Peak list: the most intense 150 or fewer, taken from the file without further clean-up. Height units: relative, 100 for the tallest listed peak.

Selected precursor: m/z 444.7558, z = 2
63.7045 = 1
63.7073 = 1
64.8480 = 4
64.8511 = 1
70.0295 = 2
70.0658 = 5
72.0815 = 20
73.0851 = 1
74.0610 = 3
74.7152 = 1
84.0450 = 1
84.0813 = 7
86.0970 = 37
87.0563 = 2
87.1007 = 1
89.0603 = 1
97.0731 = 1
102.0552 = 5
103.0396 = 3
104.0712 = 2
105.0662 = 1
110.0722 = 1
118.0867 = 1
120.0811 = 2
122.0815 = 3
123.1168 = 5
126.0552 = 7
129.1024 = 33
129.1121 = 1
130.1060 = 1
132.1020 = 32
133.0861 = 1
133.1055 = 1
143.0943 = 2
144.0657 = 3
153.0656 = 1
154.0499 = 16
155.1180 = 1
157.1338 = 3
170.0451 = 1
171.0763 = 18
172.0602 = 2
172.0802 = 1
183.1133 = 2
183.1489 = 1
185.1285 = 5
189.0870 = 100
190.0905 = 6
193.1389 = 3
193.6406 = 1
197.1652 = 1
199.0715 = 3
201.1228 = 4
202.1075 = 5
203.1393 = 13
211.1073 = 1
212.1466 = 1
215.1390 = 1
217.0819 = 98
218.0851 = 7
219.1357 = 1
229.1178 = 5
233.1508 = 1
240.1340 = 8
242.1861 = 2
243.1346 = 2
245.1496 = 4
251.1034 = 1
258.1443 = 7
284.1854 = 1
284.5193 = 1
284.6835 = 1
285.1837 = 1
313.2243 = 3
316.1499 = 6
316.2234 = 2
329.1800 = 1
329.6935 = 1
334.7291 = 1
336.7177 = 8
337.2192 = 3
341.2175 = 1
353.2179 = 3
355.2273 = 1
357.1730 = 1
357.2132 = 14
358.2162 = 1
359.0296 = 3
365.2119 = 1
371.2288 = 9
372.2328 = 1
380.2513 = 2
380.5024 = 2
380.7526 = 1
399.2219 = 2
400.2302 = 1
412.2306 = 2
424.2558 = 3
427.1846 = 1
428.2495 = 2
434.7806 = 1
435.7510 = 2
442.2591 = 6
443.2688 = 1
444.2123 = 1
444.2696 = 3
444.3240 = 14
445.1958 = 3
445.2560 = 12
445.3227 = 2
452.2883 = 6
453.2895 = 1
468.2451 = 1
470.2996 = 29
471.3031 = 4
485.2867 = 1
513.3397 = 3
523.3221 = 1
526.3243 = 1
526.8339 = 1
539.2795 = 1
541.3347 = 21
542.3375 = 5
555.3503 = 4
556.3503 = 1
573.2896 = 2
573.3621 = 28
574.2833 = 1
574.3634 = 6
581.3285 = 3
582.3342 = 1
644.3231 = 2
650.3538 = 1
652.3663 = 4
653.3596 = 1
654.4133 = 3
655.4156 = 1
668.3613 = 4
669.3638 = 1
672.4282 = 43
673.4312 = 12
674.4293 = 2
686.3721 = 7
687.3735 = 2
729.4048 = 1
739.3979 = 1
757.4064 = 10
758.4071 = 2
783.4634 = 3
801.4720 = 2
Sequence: SEVEKIAL
P(correct): 0.99
Lower-ranked matches: nothing close
PTMs: none
Theoretical neutral mass: 887.4964 Da
Explained intensity: 68%
Bond coverage: 6 of 7
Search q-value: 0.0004
Stretches of unproven order: E4-K5
Annotated peaks: 72.0815 Imm-V, 73.0851 Imm-V iso1, 84.0450 Imm-E-18, 84.0813 Imm-K-17, 86.0970 Imm-L/I, 87.1007 Imm-L/I iso1, 102.0552 Imm-E, 132.1020 y1, 133.1055 y1 iso1, 185.1285 y2-18, 189.0870 a2, 190.0905 a2 iso1, 199.0715 b2-18, 201.1228 int. EV-28, 203.1393 y2, 211.1073 int. EV-18, 217.0819 b2, 218.0851 b2 iso1, 229.1178 int. EV, 240.1340 int. EK-18, 242.1861 int. KI, 258.1443 int. EK, 313.2243 int. KIA, 316.1499 b3, 316.2234 y3, 336.7177 y6^2, 337.2192 y6^2 iso1, 353.2179 int. EKI-18, 357.2132 int. VEK, 358.2162 int. VEK iso1, 371.2288 int. EKI, 372.2328 int. EKI iso1, 427.1846 b4-18, 435.7510 parent-18^2, 470.2996 int. VEKI, 471.3031 int. VEKI iso1, 555.3503 y5-18, 556.3503 y5-18 iso1, 573.2896 b5, 573.3621 y5, 574.3634 y5 iso1, 654.4133 y6-18, 655.4156 y6-18 iso1, 668.3613 b6-18, 669.3638 b6-18 iso1, 672.4282 y6, 673.4312 y6 iso1, 674.4293 y6 iso2, 686.3721 b6, 687.3735 b6 iso1, 739.3979 b7-18, 757.4064 b7, 758.4071 b7 iso1, 783.4634 y7-18, 801.4720 y7

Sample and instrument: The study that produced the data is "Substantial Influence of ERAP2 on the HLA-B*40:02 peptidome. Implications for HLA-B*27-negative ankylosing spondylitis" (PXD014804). Organism: Homo sapiens. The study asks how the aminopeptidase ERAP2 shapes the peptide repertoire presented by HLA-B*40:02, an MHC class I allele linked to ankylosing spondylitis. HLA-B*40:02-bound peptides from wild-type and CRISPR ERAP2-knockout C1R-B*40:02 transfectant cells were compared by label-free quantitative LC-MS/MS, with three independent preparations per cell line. Sample details: strain: HMy2.C1R transfected with HLA-B*40:02; material: B lymphoblastoid cells; extract: HLA class I-bound peptides (W6/32 immunoaffinity, acid elution). The workflow contained no protease digestion step. Recorded with HCD fragmentation (instrument: Q Exactive).